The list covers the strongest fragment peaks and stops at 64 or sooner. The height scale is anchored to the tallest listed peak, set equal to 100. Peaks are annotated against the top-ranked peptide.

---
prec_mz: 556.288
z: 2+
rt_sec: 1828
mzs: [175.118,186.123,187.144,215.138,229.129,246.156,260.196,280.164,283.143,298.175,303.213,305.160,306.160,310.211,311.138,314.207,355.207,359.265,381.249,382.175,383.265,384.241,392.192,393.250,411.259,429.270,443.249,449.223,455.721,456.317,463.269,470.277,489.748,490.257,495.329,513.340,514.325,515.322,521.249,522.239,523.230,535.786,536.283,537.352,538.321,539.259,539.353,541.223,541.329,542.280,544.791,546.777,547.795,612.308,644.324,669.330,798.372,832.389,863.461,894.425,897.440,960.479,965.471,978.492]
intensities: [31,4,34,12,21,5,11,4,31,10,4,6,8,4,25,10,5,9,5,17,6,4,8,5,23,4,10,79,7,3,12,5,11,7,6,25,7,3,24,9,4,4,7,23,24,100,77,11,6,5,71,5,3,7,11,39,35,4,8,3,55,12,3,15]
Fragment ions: y3 (355.207) | y6 (612.308) | y7 (669.330) | y8 (798.372) | y9 (897.440) | y9++ (449.223) | b2 (215.138) | b3 (314.207) | b4 (443.249) | b9 (894.425) | b10 (965.471) | a2 (187.144)
Shortlist:
1. TIVEGAGEHAK (99%)
Elemental formula: C47H78N14O17; Calculated mass: 1110.5669 Da; Cleavages seen: 7 of 10; Specificity: one end was not made by the enzyme

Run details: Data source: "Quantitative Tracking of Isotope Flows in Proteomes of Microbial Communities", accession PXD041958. Experimental condition: organism: acid mine drainage microbial community; material: biofilm; time: time point 0; setting: laboratory bioreactor, 40 °C, aerobic. The peptides result from digestion with trypsin. Instrument = LTQ Orbitrap Velos; fragmentation = CID.